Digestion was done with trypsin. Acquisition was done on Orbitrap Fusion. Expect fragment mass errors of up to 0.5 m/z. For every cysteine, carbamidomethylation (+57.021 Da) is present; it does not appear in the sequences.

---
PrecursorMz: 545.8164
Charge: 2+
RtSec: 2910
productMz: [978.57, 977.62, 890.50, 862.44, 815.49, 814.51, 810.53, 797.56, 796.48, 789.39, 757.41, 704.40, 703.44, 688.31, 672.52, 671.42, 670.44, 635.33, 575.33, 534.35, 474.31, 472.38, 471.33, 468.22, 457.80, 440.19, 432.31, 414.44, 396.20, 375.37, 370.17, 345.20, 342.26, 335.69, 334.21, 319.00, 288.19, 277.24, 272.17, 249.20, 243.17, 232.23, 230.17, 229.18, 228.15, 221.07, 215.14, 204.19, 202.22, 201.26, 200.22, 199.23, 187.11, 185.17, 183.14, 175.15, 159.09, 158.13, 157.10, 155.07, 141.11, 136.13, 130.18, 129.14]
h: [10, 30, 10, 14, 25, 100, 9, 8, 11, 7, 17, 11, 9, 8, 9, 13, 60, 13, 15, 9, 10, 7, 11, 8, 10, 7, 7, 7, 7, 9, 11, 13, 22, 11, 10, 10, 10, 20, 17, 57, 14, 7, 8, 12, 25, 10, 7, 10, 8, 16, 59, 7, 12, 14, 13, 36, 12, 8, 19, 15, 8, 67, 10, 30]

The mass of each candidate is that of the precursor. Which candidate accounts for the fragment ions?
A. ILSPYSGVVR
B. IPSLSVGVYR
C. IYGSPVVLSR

C

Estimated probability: 99%
Annotated peaks: imm. Y at 136.13 | y(1)-H2O+ at 157.10 | y(1)+ at 175.15 | a(2)+ at 249.20 | b(2)+ at 277.24 | b(3)+ at 334.21 | y(6)++ at 335.69 | y(3)+ at 375.37 | y(4)+ at 474.31 | y(6)+ at 670.44 | y(6)+ isotope at 671.42 | y(7)+ at 757.41 | y(8)-H2O+ at 796.48 | y(8)+ at 814.51 | y(8)+ isotope at 815.49 | y(9)+ at 977.62 | y(9)+ isotope at 978.57